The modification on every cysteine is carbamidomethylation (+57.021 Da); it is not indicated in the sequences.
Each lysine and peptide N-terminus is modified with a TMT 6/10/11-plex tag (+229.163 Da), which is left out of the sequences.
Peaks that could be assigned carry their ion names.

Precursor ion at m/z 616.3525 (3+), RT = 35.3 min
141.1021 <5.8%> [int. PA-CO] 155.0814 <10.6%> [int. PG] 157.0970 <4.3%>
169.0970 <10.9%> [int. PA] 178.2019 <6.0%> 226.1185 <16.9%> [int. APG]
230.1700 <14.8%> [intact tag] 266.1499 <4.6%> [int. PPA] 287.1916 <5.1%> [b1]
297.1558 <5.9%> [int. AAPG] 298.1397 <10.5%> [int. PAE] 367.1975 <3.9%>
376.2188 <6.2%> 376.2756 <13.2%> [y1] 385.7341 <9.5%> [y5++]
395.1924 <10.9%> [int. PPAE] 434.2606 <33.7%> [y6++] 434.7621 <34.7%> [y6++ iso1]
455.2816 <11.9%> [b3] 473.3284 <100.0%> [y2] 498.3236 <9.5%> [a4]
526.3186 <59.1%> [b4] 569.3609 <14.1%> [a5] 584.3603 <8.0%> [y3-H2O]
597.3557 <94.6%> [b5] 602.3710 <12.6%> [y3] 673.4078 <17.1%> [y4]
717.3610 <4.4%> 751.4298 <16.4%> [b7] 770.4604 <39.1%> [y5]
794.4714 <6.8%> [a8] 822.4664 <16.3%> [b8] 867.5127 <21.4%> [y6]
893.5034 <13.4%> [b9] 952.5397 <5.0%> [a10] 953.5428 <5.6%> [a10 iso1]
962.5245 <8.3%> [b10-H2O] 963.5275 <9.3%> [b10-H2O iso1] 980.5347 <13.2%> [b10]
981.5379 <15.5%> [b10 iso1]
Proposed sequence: GPAAAPGAASPPAEPK
How sure: 0.99
Elemental formula: C77[13C]8H137N19[15N]2O24
Intensity explained: 96%
Cleavages seen: 13 of 15
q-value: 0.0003
Protein match: Ubiquilin-2 (Ubqln2, Q9QZM0)

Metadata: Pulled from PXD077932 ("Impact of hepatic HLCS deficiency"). The biological source of the sample is Mus musculus. Conditions of this sample: run type: fraction series; material: liver; genotype: Hlcs floxed; time: 24 h fasted; tmt mix: eGFP-injected control and iCre-injected Hlcs liver knockout; fraction: 15. Digest: trypsin. MS2 spectra: HCD, acquired on Orbitrap Fusion Lumos.